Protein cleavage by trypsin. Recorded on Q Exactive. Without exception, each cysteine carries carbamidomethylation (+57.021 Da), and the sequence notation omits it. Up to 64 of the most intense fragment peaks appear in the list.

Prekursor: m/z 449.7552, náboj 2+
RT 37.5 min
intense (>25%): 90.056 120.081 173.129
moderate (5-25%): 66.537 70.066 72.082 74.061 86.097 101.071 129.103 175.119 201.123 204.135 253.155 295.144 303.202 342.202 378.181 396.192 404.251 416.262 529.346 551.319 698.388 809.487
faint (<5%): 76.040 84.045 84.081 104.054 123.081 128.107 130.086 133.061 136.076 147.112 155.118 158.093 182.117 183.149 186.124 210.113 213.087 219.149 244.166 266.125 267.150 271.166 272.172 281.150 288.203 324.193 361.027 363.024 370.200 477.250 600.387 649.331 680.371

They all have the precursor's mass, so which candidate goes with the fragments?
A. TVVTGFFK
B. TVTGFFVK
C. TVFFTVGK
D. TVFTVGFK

C, i.e. TVFFTVGK. Ion matches (b and y): 3 for A, 3 for B, 7 for C and 4 for D.

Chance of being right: 0.99
Fragment assignments: 72.08 [imm V] | 74.06 [a1] | 84.08 [imm K-17] | 120.08 [imm F] | 129.10 [y1-18] | 130.09 [y1-17] | 147.11 [y1] | 173.13 [a2] | 186.12 [y2-18] | 201.12 [b2] | 204.14 [y2] | 267.15 [int FF-28] | 295.14 [int FF] | 303.20 [y3] | 378.18 [int FFT-18] | 396.19 [int FFT] | 404.25 [y4] | 477.25 [b4-18] | 551.32 [y5] | 680.37 [y6-18] | 698.39 [y6]